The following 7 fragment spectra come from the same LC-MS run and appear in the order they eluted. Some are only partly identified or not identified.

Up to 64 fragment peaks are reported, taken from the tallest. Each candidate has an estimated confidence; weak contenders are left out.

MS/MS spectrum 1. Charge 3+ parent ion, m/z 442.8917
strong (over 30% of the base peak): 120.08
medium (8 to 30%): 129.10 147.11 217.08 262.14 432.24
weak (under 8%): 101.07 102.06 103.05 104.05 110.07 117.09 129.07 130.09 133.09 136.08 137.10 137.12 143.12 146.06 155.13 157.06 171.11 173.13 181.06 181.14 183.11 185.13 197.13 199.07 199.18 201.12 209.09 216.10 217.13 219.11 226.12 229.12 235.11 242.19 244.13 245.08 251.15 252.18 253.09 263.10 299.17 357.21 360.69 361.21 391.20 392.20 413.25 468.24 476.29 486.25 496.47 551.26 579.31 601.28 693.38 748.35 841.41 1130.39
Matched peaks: y1 +K at 147.11; y2 +D at 262.14; y3 +V at 361.21; y4 +A at 432.24; y5 +F at 579.31; y7 +DF at 841.41; b2 +DE at 245.08; b4 +LK at 486.25; b5 +D at 601.28; b6 +F at 748.35; y1-H2O at 129.10; y1-NH3 at 130.09; y2-H2O at 244.13; b4-H2O at 468.24; a2 at 217.08; AV-CO internal at 143.12; AV internal at 171.11; FA internal at 219.11; DF-CO internal at 235.11; LK internal at 242.19; DF internal at 263.10; LKD internal at 357.21; KDF internal at 391.20; imm(E) at 102.06; imm(F) at 120.08
Possible peptides:
  DELKDFFAVDK - almost certain

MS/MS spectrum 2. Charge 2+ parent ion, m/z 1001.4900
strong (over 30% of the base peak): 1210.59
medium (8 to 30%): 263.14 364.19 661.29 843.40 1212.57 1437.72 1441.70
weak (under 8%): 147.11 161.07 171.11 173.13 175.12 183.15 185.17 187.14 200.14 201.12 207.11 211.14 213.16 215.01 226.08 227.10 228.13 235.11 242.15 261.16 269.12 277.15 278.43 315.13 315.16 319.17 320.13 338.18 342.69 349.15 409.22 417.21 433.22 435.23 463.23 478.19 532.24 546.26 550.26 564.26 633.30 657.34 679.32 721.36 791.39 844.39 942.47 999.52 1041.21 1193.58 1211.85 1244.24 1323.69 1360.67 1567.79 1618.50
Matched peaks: y1 +R at 175.12; y2 +Y at 338.18; y3 +A at 409.22; y5 +FT at 657.34; y7 +GE at 843.40; y8 +V at 942.47; y11 +PGN at 1210.59; y12 +L at 1323.69; y13 +N at 1437.72; b2 +SL at 201.12; b3 +Y at 364.19; b4 +A at 435.23; b5 +E at 564.26; b7 +NL at 791.39; y11-NH3 at 1193.58; b4-H2O at 417.21; b5-H2O at 546.26; b6-NH3 at 661.29; a2 at 173.13; LP-CO internal at 183.15; NL-CO internal at 200.14; YA-CO internal at 207.11; LP internal at 211.14; NL internal at 228.13; YA internal at 235.11; PGN internal at 269.12; AEN internal at 315.13; YAEN internal at 478.19
Possible peptides:
  SLYAENLPGNVGEFTAYR isolated at M+1 - highly likely

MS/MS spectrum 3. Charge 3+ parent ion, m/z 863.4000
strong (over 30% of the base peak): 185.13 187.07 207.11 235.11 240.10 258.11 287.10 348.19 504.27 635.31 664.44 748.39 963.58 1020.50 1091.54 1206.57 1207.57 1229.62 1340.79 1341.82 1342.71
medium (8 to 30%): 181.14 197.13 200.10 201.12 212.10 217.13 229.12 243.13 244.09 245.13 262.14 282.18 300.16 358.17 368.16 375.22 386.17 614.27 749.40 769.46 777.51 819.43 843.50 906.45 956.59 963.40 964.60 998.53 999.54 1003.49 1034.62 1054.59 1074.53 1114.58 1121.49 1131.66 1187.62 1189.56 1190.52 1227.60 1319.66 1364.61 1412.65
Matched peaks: y2 +DK at 262.14; y3 +L at 375.22; y4 +E at 504.27; y5 +M at 635.31; y6 +L at 748.39; y7 +A at 819.43; y8 +S at 906.45; y9 +N at 1020.50; y10 +A at 1091.54; y11 +D at 1206.57; y12 +L at 1319.66; b2 +SF at 235.11; b3 +L at 348.19; y9-NH3 at 1003.49; b11-H2O at 1121.49; b13-NH3 at 1364.61; a2 at 207.11; LA internal at 185.13; AD internal at 187.07; LD-CO internal at 201.12; LD internal at 229.12; EQ-H2O internal at 240.10; EL internal at 243.13; DAG internal at 244.09; LM internal at 245.13; EQ internal at 258.11; LAD internal at 300.16; y11 M+1 at 1207.57
Possible peptides:
  SFLADAGYGEQELDANSALMELDK isolated at M+1 - more likely than not
  SFLADAGYGEQ(deam)ELDANSALMELDK - less likely

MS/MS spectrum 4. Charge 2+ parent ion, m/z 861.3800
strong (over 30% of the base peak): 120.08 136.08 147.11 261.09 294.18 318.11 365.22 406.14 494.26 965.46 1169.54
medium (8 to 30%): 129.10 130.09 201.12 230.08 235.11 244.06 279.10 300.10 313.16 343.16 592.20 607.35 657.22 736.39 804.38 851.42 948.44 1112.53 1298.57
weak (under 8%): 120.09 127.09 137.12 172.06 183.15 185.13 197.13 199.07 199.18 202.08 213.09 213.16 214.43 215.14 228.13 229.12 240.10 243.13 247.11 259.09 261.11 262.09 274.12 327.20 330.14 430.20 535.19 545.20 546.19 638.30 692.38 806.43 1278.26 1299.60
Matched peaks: y1 +K at 147.11; y2 +F at 294.18; y3 +A at 365.22; y4 +E at 494.26; y5 +L at 607.35; y6 +E at 736.39; y7 +D at 851.42; y8 +N at 965.46; y9 +F at 1112.53; y10 +G at 1169.54; y1-H2O at 129.10; y1-NH3 at 130.09; y8-NH3 at 948.44; b2-H2O at 274.12; b3-NH3 at 406.14; b4-NH3 at 535.19; b5-NH3 at 592.20; ND-CO internal at 202.08; EL-CO internal at 215.14; ND internal at 230.08; EL internal at 243.13; ME internal at 261.09; MEG-H2O internal at 300.10; MEG internal at 318.11; imm(F) at 120.08; imm(Y) at 136.08
Possible peptides:
  QYMEGFNDELEAFK isolated at M+1 - highly likely
  Q(deam)YMEGFNDELEAFK - less likely

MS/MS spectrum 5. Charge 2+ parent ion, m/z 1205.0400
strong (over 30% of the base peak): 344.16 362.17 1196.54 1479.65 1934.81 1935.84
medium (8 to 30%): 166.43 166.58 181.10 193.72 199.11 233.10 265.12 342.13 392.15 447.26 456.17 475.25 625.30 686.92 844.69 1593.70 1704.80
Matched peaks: y9 at 1196.54; y12 +PAD at 1479.65; y13 +N at 1593.70; y16 +PED at 1934.81; b2 +PT at 199.11; b3 +Y at 362.17; b4 +L at 475.25; b2-H2O at 181.10; b3-H2O at 344.16; a4 at 447.26; TY internal at 265.12; PED internal at 342.13; PEDN internal at 456.17
Possible peptides:
  PTYLPEDNPADFNYFFDTSR - highly likely

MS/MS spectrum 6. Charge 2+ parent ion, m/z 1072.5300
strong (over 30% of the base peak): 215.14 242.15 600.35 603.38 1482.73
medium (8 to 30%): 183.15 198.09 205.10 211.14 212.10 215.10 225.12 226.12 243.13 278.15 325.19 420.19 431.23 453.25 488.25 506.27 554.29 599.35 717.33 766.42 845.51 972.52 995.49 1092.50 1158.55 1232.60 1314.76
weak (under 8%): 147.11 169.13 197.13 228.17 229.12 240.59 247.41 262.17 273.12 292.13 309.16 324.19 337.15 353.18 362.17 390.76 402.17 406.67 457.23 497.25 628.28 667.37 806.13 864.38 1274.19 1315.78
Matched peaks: y1 +K at 147.11; y2 +M at 278.15; y4 +DI at 506.27; y6 +FL at 766.42; y8 +ND at 995.49; y9 +Y at 1158.55; y12 +PQV at 1482.73; b2 +LQ at 242.15; y4-H2O at 488.25; b2-NH3 at 225.12; GSQ internal at 273.12; FGS internal at 292.13; PQV internal at 325.19; QFGS internal at 420.19; QPQV internal at 453.25; PQVYND internal at 717.33
Possible peptides:
  LQFGSQPQVYNDFLDIMK isolated at M+1 - more likely than not
  LQFGSQ(deam)PQVYNDFLDIMK - less likely

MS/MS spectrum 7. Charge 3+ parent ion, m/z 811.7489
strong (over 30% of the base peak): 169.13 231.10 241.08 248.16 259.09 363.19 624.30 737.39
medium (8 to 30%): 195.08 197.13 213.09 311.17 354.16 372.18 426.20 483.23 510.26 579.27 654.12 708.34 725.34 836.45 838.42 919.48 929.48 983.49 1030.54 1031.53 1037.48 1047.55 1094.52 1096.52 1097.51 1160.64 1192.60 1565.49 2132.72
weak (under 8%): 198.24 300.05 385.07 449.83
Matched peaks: y2 +TK at 248.16; y3 +D at 363.19; y4 +F at 510.26; y5 +N at 624.30; y6 +L at 737.39; y7 +V at 836.45; y8 +M(ox) at 983.49; y18 2+ at 1031.53; b2 +EE at 259.09; b3 +I at 372.18; b10 at 1096.52; y9-CH4SO at 1047.55; y9-NH3 at 1094.52; b2-H2O at 241.08; b3-H2O at 354.16; a2 at 231.10; PV-CO internal at 169.13; PV internal at 197.13; PVN internal at 311.17; PVND internal at 426.20
Possible peptides:
  EEIPVNDGIELLQM(ox)VLNFDTK - almost certain

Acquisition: The sample was taken from Homo sapiens. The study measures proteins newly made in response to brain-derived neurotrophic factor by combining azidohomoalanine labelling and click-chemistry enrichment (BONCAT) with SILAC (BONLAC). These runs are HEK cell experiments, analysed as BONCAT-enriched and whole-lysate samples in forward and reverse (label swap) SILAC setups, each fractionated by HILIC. Recorded for this sample: material: cultured cells; fraction: HILIC fraction 8. Protein digestion was performed with trypsin. Frag. method: HCD.